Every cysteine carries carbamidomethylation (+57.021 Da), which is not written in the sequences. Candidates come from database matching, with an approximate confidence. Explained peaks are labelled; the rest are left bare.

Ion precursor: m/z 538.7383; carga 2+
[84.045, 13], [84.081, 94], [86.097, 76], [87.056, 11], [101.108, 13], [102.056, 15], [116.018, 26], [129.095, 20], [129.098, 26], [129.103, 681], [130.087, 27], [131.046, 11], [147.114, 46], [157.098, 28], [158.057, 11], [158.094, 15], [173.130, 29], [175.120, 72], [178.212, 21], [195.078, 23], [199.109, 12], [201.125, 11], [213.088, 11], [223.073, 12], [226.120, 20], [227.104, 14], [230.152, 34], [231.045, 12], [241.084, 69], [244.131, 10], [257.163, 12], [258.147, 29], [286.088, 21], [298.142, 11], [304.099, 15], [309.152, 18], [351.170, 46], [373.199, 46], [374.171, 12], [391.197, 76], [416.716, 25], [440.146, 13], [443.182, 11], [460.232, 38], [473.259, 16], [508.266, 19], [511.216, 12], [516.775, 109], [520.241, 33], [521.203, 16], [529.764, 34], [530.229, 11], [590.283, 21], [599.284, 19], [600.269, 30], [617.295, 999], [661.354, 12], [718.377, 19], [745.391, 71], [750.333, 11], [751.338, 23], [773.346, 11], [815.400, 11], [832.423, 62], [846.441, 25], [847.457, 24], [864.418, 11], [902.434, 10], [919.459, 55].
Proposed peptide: unidentified

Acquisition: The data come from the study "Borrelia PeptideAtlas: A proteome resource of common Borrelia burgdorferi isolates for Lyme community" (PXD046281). In terms of species, the sample is from Borreliella burgdorferi. Recorded for this sample: run type: fraction series; strain: B31-5A4; extract: total proteome, high pH reversed-phase fractionation; fraction: fraction 3.